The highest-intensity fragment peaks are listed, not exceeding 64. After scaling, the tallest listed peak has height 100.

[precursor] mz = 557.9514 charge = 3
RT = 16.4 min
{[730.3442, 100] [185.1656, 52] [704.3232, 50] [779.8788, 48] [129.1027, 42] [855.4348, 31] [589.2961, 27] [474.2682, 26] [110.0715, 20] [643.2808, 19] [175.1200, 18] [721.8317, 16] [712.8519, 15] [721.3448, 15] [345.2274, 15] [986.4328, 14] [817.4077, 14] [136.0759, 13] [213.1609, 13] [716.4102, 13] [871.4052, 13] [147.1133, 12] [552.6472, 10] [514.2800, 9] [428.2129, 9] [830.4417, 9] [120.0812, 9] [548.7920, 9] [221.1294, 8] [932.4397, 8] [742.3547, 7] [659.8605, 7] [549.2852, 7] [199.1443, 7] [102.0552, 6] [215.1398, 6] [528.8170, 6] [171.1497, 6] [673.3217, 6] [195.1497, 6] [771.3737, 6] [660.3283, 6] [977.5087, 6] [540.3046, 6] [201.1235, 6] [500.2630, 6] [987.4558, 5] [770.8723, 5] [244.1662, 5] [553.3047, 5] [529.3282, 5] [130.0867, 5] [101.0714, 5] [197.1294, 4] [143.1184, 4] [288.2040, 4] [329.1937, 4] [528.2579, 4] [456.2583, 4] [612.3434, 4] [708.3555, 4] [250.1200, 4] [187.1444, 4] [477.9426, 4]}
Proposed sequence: LVNREQDLDDEGLR (0.99)
Theoretical neutral mass: 1670.8224 Da
Precursor mass error: +6.0 ppm
Intensity explained: 58%
Bond coverage: 12 of 13
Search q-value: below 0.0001
Neutral mass: 1670.832 Da
Stretches of unproven order: R4-E5
Fragment matches:
{[730.3442, 100](y12++) [185.1656, 52](a2+) [704.3232, 50](y6+) [779.8788, 48](y13++) [129.1027, 42](?) [855.4348, 31](b7+) [589.2961, 27](y5+) [474.2682, 26](y4+) [110.0715, 20](?) [643.2808, 19](?) [175.1200, 18](y1+) [721.8317, 16](y12-NH3++) [712.8519, 15](?) [721.3448, 15](y12-H2O++) [345.2274, 15](y3+) [986.4328, 14](?) [817.4077, 14](y7+) [136.0759, 13](?) [213.1609, 13](b2+) [716.4102, 13](?) [871.4052, 13](?) [147.1133, 12](?) [552.6472, 10](?) [514.2800, 9](?) [428.2129, 9](?) [830.4417, 9](?) [120.0812, 9](?) [548.7920, 9](?) [221.1294, 8](?) [932.4397, 8](y8+) [742.3547, 7](?) [659.8605, 7](?) [549.2852, 7](?) [199.1443, 7](?) [102.0552, 6](immonium E) [215.1398, 6](?) [528.8170, 6](?) [171.1497, 6](?) [673.3217, 6](y11++) [195.1497, 6](b2-H2O+) [771.3737, 6](y13-H2O++ M+1) [660.3283, 6](?) [977.5087, 6](?) [540.3046, 6](?) [201.1235, 6](?) [500.2630, 6](?) [987.4558, 5](?) [770.8723, 5](y13-H2O++) [244.1662, 5](?) [553.3047, 5](?) [529.3282, 5](?) [130.0867, 5](?) [101.0714, 5](immonium Q) [197.1294, 4](?) [143.1184, 4](?) [288.2040, 4](y2+) [329.1937, 4](?) [528.2579, 4](internal-NREQ) [456.2583, 4](y4-H2O+) [612.3434, 4](b5+) [708.3555, 4](?) [250.1200, 4](?) [187.1444, 4](?) [477.9426, 4](?)}

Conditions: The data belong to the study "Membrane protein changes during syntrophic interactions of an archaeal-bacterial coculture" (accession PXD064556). Species in the dataset: Nitratidesulfovibrio vulgaris str. Hildenborough and Methanococcus maripaludis S2. The sample: material: whole cells; medium: CCMA medium, anaerobic, 37 °C; time: stationary phase. Enzyme: trypsin. Acquisition: HCD on Orbitrap Exploris 480.